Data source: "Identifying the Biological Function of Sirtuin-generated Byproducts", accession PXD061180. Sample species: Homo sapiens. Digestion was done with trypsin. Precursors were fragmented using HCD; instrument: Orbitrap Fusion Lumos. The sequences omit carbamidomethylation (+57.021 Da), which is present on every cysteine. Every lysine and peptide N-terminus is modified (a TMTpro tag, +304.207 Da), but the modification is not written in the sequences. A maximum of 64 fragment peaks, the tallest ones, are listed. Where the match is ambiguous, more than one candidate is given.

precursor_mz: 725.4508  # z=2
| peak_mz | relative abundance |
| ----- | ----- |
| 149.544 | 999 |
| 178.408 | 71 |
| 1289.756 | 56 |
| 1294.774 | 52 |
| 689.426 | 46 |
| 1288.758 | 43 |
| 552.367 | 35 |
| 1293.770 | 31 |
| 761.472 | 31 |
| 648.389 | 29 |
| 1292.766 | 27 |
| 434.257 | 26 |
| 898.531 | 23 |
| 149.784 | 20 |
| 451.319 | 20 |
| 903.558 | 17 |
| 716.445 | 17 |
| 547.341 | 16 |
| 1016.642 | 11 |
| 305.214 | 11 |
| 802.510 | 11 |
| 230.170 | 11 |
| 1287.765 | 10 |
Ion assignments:
305.214 → intact tag
434.257 → b1
451.319 → y1
547.341 → b2
552.367 → y2
648.389 → b3
689.426 → y3
716.445 → p-H2O(2+)
761.472 → b4
802.510 → y4
898.531 → b5
903.558 → y5
1016.642 → y6
Candidate: EITIHTK
Certainty: near certain
Mods: only the fixed ones; Precursor error: +1.5 ppm; Matched intensity: 18%; Backbone bonds with an ion: 6 of 6; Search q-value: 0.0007; Protein: Podocalyxin (PODXL, O00592)